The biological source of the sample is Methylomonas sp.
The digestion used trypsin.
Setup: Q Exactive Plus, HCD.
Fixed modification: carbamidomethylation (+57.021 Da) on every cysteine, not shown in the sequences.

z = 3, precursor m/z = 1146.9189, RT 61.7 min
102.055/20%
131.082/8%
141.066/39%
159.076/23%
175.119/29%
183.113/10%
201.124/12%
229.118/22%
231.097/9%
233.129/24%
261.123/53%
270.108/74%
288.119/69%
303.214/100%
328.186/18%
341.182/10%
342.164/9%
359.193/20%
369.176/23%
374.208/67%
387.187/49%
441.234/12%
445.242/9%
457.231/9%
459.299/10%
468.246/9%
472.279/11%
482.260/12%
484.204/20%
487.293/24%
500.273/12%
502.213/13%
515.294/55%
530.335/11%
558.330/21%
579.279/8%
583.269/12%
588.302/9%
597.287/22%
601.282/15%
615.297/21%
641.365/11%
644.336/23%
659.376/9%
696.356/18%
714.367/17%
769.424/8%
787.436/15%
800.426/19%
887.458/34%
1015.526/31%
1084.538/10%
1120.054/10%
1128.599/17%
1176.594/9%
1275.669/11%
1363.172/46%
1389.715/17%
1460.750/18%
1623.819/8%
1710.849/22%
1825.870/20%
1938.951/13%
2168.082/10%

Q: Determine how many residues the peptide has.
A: Its length is 31 residues.

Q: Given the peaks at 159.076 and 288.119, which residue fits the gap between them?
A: The gap amounts to 129.043; the matching residue is glutamate (E) at residue mass 129.043.

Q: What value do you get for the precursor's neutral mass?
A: From (m/z − 1.00728) × 3 we get 3437.735 Da.

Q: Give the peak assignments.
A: 175.119 is y1 +R | 303.214 is y2 +K | 515.294 is y4 +PD | 644.336 is y5 +E | 800.426 is y7 +GV | 887.458 is y8 +S | 1015.526 is y9 +Q | 1128.599 is y10 +L | 1275.669 is y11 +F | 1389.715 is y12 +N | 1460.750 is y13 +A | 1623.819 is y14 +Y | 1710.849 is y15 +S | 1825.870 is y16 +D | 1938.951 is y17 +I | 1084.538 is y19++ +TQ | 1120.054 is y20++ +A | 1176.594 is y21++ +L | 159.076 is b2 +GT | 288.119 is b3 +E | 387.187 is b4 +V | 500.273 is b5 +L | 615.297 is b6 +D | 714.367 is b7 +V | 141.066 is b2-H2O | 270.108 is b3-H2O | 369.176 is b4-H2O | 482.260 is b5-H2O | 597.287 is b6-H2O | 696.356 is b7-H2O | 131.082 is a2 | 359.193 is a4 | 472.279 is a5 | 201.124 is internal-EV-CO | 229.118 is internal-EV | 231.097 is internal-TE | 233.129 is internal-PY-CO | 261.123 is internal-PY | 328.186 is internal-VLD | 341.182 is internal-PDK | 374.208 is internal-PYL | 457.231 is internal-EVLD | 487.293 is internal-PYLL | 558.330 is internal-PYLLA | 659.376 is internal-PYLLAT | 102.055 is immonium E

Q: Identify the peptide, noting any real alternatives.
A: GTEVLDVPYLLATQIDSYANFLQSGVEPDKR
Confidence: 99%
Close rivals: nothing close